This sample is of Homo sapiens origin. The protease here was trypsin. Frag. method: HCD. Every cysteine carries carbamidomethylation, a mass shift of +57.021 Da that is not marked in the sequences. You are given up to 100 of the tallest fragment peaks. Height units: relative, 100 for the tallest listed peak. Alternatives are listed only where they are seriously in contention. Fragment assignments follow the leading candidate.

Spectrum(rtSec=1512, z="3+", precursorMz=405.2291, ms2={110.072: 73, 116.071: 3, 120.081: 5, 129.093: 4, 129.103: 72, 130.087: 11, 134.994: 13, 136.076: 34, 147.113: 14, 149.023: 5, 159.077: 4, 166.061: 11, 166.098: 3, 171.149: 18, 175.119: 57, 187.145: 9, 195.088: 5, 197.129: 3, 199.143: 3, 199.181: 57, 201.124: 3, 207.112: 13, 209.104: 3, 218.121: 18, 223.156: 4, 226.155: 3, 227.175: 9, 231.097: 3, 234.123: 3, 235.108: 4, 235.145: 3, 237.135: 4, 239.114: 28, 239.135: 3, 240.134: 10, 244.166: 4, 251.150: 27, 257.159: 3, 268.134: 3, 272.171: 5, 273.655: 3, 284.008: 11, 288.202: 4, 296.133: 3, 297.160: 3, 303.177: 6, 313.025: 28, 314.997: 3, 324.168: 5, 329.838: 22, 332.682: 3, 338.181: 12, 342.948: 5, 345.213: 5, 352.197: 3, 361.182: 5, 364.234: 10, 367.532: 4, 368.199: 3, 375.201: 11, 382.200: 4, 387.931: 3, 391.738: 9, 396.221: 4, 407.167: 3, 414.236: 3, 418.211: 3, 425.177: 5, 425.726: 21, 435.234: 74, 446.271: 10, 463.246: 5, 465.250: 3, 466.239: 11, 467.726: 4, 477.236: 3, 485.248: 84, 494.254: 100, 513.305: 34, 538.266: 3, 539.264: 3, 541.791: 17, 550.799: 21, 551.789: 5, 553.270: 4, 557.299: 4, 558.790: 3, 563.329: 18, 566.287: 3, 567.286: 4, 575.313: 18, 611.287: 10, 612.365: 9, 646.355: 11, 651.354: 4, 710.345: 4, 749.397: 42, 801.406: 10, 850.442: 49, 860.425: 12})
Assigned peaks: 175.119 (y1 +R), 338.181 (y2 +Y), 435.234 (y3 +P), 218.121 (y3(2+)), 563.329 (y4 +K), 749.397 (y6 +GE), 375.201 (y6(2+)), 850.442 (y7 +T), 425.726 (y7(2+)), 494.254 (y8(2+) +H), 329.838 (y8(3+)), 550.799 (y9(2+) +I), 367.532 (y9(3+)), 227.175 (b2 +II), 364.234 (b3 +H), 418.211 (y3-NH3), 273.655 (y4-NH3(2+)), 485.248 (y8-H2O(2+)), 541.791 (y9-H2O(2+)), 199.181 (a2), 159.077 (int(TG)), 223.156 (int(IH-CO)), 226.155 (int(KP)), 239.114 (int(HT)), 251.150 (int(IH)), 296.133 (int(HTG)), 352.197 (int(IHT)), 425.177 (int(HTGE)), 110.072 (Imm-H), 136.076 (Imm-Y)
What it could be:
#1 IIHTGEKPYR (50%)
#2 ILHTGEKPYR (50%)
The sequence fits with Ile and with Leu.
Observed mass: 1212.665 Da